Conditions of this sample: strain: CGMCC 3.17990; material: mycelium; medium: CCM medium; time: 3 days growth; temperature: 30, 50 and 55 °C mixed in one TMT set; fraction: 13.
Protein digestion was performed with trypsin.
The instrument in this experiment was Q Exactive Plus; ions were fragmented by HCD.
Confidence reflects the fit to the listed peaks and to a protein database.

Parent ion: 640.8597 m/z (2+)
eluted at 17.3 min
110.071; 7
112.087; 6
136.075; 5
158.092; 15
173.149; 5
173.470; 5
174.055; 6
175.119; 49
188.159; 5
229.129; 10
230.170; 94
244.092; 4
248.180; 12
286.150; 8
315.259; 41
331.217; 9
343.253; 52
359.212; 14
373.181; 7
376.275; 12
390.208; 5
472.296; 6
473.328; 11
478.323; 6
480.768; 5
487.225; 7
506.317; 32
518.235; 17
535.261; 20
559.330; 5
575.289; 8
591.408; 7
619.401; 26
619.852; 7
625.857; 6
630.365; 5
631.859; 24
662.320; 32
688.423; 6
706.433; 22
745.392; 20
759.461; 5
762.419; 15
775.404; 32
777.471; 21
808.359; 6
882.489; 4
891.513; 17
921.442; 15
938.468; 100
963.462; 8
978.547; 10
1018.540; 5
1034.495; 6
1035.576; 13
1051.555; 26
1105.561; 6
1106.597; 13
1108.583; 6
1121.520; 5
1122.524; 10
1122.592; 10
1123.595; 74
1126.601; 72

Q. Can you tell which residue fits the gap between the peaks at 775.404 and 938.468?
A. The step is 163.064; tyrosine (Y) has residue mass 163.063 and matches it.

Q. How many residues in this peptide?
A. 10 residues in total.

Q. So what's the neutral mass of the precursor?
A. The calculation (m/z − 1.00728) × 2 returns 1279.705 Da.

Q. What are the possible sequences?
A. (tmt)-IYLSANSGAR (confidence 99%)

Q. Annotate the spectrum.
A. 112.087 is imm. R-17, 136.075 is imm. Y, 158.092 is y1-17, 175.119 is y1, 229.129 is y2-17, 230.170 is cleaved tag, 286.150 is y3-17, 315.259 is a1, 343.253 is b1, 373.181 is y4-17, 390.208 is y4, 478.323 is a2, 487.225 is y5-17, 506.317 is b2, 575.289 is y6, 591.408 is a3, 619.401 is b3, 631.859 is prec-18^2, 662.320 is y7, 688.423 is b4-18, 706.433 is b4, 759.461 is b5-18, 775.404 is y8, 777.471 is b5, 891.513 is b6, 921.442 is y9-17, 938.468 is y9, 978.547 is b7, 1018.540 is b8-17, 1035.576 is b8, 1106.597 is b9

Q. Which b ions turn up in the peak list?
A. b1, b2, b3, b4, b5, b6, b7, b8 and b9.

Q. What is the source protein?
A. Acetyl-CoA carboxylase-like protein (CTHT_0021690, G0S3L5, Chaetomium thermophilum), residues 1664 to 1673.

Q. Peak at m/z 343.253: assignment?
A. The ion b1 gives the peak at m/z 343.253; it corresponds to the first residue (I), charge 1+.